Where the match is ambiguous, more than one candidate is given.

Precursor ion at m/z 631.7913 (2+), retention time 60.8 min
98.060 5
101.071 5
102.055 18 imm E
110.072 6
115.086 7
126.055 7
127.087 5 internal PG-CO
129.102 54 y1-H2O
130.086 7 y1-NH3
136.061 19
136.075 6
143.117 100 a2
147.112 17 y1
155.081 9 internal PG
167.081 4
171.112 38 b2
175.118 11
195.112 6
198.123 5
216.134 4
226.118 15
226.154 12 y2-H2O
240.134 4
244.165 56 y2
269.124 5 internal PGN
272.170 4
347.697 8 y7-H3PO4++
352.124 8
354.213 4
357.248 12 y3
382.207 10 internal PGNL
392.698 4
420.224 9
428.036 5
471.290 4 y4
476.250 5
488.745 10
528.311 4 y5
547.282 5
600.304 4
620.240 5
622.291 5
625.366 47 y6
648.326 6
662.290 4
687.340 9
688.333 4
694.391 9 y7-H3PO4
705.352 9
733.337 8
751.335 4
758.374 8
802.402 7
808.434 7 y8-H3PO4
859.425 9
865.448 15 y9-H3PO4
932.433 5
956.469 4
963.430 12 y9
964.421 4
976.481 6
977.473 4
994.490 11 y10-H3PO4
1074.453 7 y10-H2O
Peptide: GIEGNS[+79.9663]PGNLPK [99%]
PTMs: phosphorylation on S6; Theoretical neutral mass: 1261.5704 Da; Precursor mass error: -1.8 ppm; Share of listed intensity explained: 64%; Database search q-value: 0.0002; From protein: Zinc finger C2HC domain-containing protein 1A (ZC2HC1A, F7G6Q9); Position in protein: 325-336; Taxon: Macaca mulatta; Neutral mass: 1261.568 Da

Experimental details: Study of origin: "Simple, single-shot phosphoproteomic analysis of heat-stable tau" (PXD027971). Organisms in this study: Macaca mulatta and Rattus norvegicus. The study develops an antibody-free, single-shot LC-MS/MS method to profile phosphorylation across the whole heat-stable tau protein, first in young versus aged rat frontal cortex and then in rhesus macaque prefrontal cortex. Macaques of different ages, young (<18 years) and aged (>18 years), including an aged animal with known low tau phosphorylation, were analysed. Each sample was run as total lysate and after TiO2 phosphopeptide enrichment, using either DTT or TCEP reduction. Sample details: material: dorsolateral prefrontal cortex; time: 25.3 years of age; age group: aged; extract: heat-stable fraction, TiO2 phosphopeptide enrichment. The digesting enzyme was trypsin. Acquired on Q Exactive.